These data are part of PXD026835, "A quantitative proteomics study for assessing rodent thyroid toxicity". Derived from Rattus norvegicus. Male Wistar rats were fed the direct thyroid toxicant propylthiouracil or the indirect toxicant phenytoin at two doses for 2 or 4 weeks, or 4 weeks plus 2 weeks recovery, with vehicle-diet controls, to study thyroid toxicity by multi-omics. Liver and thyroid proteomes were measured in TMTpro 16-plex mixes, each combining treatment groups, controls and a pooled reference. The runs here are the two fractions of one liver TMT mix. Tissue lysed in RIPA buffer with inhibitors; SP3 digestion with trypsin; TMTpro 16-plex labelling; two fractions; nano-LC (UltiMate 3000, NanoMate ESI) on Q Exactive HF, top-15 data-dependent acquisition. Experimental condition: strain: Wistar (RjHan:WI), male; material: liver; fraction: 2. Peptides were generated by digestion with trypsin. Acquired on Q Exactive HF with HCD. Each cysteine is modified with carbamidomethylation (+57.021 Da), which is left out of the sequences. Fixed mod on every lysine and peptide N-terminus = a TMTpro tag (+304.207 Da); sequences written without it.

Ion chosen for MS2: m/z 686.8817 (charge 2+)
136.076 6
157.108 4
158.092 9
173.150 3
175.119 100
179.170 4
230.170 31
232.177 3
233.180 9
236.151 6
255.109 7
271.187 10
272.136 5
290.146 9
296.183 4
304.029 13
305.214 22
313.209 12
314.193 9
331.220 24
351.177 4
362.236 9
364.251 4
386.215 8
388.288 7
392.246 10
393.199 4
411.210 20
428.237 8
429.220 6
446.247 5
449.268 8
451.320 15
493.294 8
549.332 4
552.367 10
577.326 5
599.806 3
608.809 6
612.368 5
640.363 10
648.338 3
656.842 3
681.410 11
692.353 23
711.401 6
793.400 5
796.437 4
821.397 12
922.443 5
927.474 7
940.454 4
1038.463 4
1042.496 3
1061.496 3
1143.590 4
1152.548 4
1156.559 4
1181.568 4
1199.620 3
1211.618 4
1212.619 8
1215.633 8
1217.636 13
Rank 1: GSQDETK [high]
Calculated mass: 1371.7491 Da
From protein: Long-chain fatty acid transport protein 5 (Slc27a5, Q9ES38)
Matched peaks:
305.214 → cleaved tag
362.236 → b1
449.268 → b2
451.320 → y1
549.332 → a3
552.367 → y2
577.326 → b3
681.410 → y3
692.353 → b4
793.400 → a5
796.437 → y4
821.397 → b5
922.443 → b6